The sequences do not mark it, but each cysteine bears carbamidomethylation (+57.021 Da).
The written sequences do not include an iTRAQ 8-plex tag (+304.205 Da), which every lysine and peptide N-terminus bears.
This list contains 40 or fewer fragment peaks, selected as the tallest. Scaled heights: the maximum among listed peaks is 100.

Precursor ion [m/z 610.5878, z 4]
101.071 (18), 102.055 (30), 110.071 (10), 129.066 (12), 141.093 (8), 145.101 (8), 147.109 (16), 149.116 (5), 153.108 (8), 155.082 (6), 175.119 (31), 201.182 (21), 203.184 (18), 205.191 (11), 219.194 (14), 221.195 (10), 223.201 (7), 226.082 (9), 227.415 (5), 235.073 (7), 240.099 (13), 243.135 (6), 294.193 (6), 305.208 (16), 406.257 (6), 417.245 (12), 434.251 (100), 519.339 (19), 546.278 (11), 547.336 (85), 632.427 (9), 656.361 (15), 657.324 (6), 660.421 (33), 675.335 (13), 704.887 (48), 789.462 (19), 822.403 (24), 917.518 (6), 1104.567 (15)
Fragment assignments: {"y1": 175.119, "y3": 417.245, "y4": 546.278, "y5": 675.335, "y6": 822.403, "y8++": 656.361, "y9++": 704.887, "b1": 434.251, "b2": 547.336, "b3": 660.421, "b4": 789.462, "b5": 917.518, "y5-H2O": 657.324, "a1": 406.257, "a2": 519.339, "a3": 632.427, "int. PG": 155.082, "int. LE": 243.135, "imm(Q)": 101.071, "imm(E)": 102.055}
Top hit: ELLEQNPGKFEELER, very strong, 99%
Modifications: only the fixed ones | Elemental formula: C94[13C]14H175N27[15N]2O34 | Calculated mass: 2438.3267 Da | Cleavages seen: 12 of 14 | Stretches of unproven order: G8-K9, L13-E14

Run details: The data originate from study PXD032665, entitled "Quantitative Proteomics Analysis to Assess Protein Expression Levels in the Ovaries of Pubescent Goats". Species sampled: Capra hircus. The sample: strain: Anhui white goat; material: ovary; itraq mix: prepubertal and pubertal ovaries. Cleaved with trypsin. The spectra were recorded on Q Exactive HF.